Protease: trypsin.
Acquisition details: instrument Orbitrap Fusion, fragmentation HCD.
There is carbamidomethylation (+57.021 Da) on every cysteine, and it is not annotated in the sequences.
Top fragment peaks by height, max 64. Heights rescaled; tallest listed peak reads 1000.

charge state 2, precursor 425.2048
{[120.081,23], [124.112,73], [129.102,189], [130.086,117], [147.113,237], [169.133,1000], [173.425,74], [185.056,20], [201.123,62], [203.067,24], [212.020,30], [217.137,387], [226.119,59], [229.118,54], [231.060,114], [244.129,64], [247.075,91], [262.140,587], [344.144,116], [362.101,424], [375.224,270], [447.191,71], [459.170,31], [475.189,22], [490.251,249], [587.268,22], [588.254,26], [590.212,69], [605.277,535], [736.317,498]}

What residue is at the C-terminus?
Lysine, symbol K.

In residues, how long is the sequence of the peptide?
Residue count: 7.

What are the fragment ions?
y1: 147.11
y2: 262.14
y3: 375.22
y4: 490.25
y5: 605.28
y6: 736.32
b4: 475.19
y1-H2O: 129.10
y1-NH3: 130.09
y2-H2O: 244.13
y5-H2O: 587.27
y5-NH3: 588.25
a2: 217.14
a4: 447.19
int. DL-CO: 201.12
int. DD-CO: 203.07
int. DL: 229.12
int. DD: 231.06
int. MD: 247.08
int. DDL: 344.14
int. MDD: 362.10
int. DDLD: 459.17

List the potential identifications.
LMDDLDK
Confidence in the match: 99%

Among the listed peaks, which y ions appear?
y1, y2, y3, y4, y5 and y6.

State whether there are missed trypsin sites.
There are none.

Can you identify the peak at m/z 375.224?
You are looking at y3 at m/z 375.224, which corresponds to the last 3 residues (LDK), charge 1+.

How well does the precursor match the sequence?
The m/z should be 425.2048 in theory, so the error is +0.1 ppm.